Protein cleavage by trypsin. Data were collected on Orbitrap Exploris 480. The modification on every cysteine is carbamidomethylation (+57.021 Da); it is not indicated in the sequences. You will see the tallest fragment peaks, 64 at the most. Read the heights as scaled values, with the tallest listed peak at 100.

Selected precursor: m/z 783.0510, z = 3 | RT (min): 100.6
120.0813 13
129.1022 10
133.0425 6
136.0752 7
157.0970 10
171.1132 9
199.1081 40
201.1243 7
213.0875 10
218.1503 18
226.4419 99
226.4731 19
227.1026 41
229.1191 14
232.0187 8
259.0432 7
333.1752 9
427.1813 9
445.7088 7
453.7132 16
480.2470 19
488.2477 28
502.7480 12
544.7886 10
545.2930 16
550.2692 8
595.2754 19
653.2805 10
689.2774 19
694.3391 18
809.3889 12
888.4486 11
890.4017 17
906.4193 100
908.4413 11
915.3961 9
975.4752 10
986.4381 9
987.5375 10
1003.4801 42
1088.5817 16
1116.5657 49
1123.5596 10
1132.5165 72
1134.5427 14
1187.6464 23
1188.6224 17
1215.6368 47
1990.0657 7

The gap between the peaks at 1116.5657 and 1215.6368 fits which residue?
Gap: 99.0711 | Match: valine (V) | Residue mass: 99.0684

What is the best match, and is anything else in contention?
LDNEFDRLIVPEPDVDFDAK [99%]

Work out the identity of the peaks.
immonium F at 120.0813, y1-H2O at 129.1022, internal-PE-CO at 199.1081, a2 at 201.1243, internal-PD at 213.0875, y2 at 218.1503, internal-PE at 227.1026, b2 at 229.1191, y3 at 333.1752, internal-PDVD at 427.1813, b7++ at 445.7088, y8++ at 453.7132, y4 at 480.2470, b9-NH3++ at 550.2692, y5 at 595.2754, internal-PEPDVD at 653.2805, internal-PDVDFD at 689.2774, y6 at 694.3391, b7 at 890.4017, y8 at 906.4193, b8 at 1003.4801, b9 at 1116.5657, y10 at 1132.5165, a10 at 1187.6464, b10 at 1215.6368

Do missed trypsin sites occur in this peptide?
1, after R7.

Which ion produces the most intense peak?
At m/z 906.4193 the ion is y8, which denotes the last 8 residues (PDVDFDAK), charge 1+.

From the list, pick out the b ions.
b2, b7, b8, b9 and b10.